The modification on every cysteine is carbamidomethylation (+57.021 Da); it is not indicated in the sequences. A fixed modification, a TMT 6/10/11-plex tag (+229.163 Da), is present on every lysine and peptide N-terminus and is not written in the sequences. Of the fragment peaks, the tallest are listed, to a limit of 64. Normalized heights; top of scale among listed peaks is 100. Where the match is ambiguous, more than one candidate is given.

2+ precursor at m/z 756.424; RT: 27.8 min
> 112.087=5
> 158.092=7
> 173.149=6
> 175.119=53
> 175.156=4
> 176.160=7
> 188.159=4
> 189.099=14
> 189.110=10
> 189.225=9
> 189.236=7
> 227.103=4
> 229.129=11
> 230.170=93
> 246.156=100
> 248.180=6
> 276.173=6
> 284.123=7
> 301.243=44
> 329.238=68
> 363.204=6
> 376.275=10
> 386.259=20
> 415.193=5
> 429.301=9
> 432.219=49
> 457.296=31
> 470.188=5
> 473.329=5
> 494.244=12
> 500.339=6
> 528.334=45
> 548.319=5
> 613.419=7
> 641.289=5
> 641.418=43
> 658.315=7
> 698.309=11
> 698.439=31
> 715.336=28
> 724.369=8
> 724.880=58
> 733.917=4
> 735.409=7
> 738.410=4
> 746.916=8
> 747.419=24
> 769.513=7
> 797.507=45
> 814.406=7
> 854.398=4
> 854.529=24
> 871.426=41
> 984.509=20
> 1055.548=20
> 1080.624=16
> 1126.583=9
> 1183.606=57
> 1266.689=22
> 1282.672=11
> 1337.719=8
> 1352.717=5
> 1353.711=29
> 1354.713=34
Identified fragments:
175.119,y1
246.156,y2
432.219,y4
658.315,y6
715.336,y7
814.406,y8
871.426,y9
984.509,y10
1055.548,y11
1126.583,y12
1183.606,y13
329.238,b1
386.259,b2
457.296,b3
528.334,b4
641.418,b5
698.439,b6
797.507,b7
854.529,b8
1080.624,b10
1266.689,b12
1337.719,b13
158.092,y1-NH3
229.129,y2-NH3
415.193,y4-NH3
641.289,y6-NH3
698.309,y7-NH3
854.398,y9-NH3
301.243,a1
429.301,a3
500.339,a4
613.419,a5
769.513,a7
747.419,parent-H2O++
227.103,int PE
284.123,int GPE
112.087,imm. R-NH3
230.170,cleaved tag
Top candidate: VGAAIGVGPEGEAR [confident]
Formula: C62[13C]4H111N18[15N]O21
Monoisotopic mass: 1510.8306 Da
Intensity explained: 78%
Order taken from the database: P9-E10, G11-E12

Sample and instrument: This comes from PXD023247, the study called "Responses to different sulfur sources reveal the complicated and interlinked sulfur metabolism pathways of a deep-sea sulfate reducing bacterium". The sample is from Oceanidesulfovibrio marinus. Recorded for this sample: run type: fraction series; strain: CS1; material: cells. For digestion, trypsin was used. Tandem mass spectra were obtained on Q Exactive Plus by means of HCD fragmentation.